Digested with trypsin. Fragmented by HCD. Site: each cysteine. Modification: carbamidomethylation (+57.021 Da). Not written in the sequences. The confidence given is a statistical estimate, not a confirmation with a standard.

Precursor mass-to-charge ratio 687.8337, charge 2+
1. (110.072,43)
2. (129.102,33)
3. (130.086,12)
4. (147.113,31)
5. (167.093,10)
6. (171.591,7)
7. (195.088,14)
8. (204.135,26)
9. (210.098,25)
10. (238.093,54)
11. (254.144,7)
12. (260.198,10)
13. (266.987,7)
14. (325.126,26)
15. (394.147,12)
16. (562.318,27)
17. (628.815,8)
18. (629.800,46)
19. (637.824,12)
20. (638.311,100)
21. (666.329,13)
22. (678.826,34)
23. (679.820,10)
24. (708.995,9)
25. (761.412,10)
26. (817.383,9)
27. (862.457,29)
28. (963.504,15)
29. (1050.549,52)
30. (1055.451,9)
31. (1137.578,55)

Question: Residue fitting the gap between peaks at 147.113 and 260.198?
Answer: The match is leucine or isoleucine (L/I): gap 113.085, residue mass 113.084.

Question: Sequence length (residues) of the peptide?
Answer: It contains 13 residues.

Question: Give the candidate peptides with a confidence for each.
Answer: {"[+43.0058]-GHSSTTAQSSQLK": 0.99}

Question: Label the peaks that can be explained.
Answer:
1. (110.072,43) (H immonium)
2. (129.102,33) (y(1)-H2O)
3. (130.086,12) (y(1)-NH3)
4. (147.113,31) (y(1))
5. (167.093,10) (none)
6. (171.591,7) (none)
7. (195.088,14) (none)
8. (204.135,26) (none)
9. (210.098,25) (a(2))
10. (238.093,54) (b(2))
11. (254.144,7) (none)
12. (260.198,10) (y(2))
13. (266.987,7) (none)
14. (325.126,26) (b(3))
15. (394.147,12) (b(4)-H2O)
16. (562.318,27) (y(5))
17. (628.815,8) (y(12)-H2O^2+)
18. (629.800,46) (none)
19. (637.824,12) (y(12)^2+)
20. (638.311,100) (none)
21. (666.329,13) (none)
22. (678.826,34) (precursor-H2O^2+)
23. (679.820,10) (none)
24. (708.995,9) (none)
25. (761.412,10) (y(7))
26. (817.383,9) (none)
27. (862.457,29) (y(8))
28. (963.504,15) (y(9))
29. (1050.549,52) (y(10))
30. (1055.451,9) (none)
31. (1137.578,55) (y(11))

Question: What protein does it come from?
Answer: Zinc finger protein 608 (ZNF608, Q9ULD9), residues 978 to 990.

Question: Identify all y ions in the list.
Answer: y1, y2, y5, y7, y8, y9, y10, y11 and y12.

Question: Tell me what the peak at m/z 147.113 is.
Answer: Ion y(1) is the peak at m/z 147.113: the last residue (K), charge 1+.

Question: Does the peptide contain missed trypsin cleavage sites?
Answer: Zero.